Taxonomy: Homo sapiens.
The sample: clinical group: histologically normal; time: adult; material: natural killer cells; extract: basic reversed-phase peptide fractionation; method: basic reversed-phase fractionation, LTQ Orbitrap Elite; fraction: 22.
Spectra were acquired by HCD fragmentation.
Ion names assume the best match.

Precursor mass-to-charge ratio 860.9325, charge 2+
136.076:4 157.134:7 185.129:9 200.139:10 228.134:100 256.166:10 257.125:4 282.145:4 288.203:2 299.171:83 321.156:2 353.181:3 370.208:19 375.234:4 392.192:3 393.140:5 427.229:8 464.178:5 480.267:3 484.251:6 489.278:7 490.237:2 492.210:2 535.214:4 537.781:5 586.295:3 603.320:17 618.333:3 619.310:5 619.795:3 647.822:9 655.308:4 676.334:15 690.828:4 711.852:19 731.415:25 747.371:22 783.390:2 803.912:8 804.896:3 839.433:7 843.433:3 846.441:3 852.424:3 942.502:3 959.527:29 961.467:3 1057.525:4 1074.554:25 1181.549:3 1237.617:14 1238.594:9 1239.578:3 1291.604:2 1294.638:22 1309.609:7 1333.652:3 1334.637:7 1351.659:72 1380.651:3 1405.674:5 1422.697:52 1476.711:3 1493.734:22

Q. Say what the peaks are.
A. 288.203 = y2, 375.234 = y3, 489.278 = y4, 603.320 = y5, 731.415 = y6, 959.527 = y8, 480.267 = y8²⁺, 1074.554 = y9, 537.781 = y9²⁺, 1237.617 = y10, 619.310 = y10²⁺, 1294.638 = y11, 647.822 = y11²⁺, 1351.659 = y12, 676.334 = y12²⁺, 1422.697 = y13, 711.852 = y13²⁺, 1493.734 = y14, 747.371 = y14²⁺, 803.912 = y15²⁺, 228.134 = b2, 299.171 = b3, 370.208 = b4, 427.229 = b5, 484.251 = b6, 586.295 = y5-NH3, 843.433 = y7-NH3, 942.502 = y8-NH3, 1057.525 = y9-NH3, 1333.652 = y12-H2O, 1334.637 = y12-NH3, 1405.674 = y13-NH3, 1476.711 = y14-NH3, 200.139 = a2, 852.424 = precursor-NH3²⁺, 157.134 = internal-LA-CO, 185.129 = internal-LA, 256.166 = internal-LAA, 257.125 = internal-AAGG, 393.140 = internal-GGYD, 136.076 = Y immonium

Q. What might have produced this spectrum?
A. {"[Carbamyl]-ALAAGGYDVEKNNSRI": "almost certain"}

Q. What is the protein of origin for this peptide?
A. Histone H1.5 (H1-5, P16401), residues 68 to 83.

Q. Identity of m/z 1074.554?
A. At m/z 1074.554 the ion is y9, which denotes the last 9 residues (DVEKNNSRI), charge 1+.

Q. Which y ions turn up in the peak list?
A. y2, y3, y4, y5, y6, y8, y9, y10, y11, y12, y13, y14 and y15.

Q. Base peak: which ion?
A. m/z 228.134 corresponds to b2, i.e. the first 2 residues (AL), charge 1+.